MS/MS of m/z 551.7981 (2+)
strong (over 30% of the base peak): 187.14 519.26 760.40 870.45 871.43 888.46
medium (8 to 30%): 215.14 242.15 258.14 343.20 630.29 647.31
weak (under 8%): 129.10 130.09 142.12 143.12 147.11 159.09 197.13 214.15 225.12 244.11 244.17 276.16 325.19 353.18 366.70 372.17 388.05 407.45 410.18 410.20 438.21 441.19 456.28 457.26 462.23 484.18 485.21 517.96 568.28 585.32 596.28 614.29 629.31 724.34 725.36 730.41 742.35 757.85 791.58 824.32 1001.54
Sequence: TLQLQGWEK
Confidence in the match: very high
Formula: C50H79N13O15
Monoisotopic mass: 1101.5819 Da
Backbone bonds with an ion: 8 of 8
Observed mass: 1101.582 Da
Peak assignments:
129.10,y1-H2O
130.09,y1-NH3
147.11,y1
159.09,immonium W
187.14,a2
197.13,b2-H2O
214.15,internal LQ-CO
215.14,b2
242.15,internal LQ
244.11,internal GW
258.14,y2-H2O
276.16,y2
325.19,b3-H2O
343.20,b3
372.17,internal QGW
456.28,b4
462.23,y3
519.26,y4
629.31,y5-H2O
630.29,y5-NH3
647.31,y5
760.40,y6
870.45,y7-H2O
871.43,y7-NH3
888.46,y7
1001.54,y8

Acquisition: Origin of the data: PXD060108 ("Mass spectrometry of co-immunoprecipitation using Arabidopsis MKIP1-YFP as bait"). The sample was sourced from Arabidopsis thaliana. Conditions of this sample: strain: Col-0; extract: anti-YFP co-immunoprecipitate. Cleavage enzyme: trypsin. Measured on Q Exactive. Peaks come from MaxQuant's processed lists, in which most multiply charged fragments are given as 1+.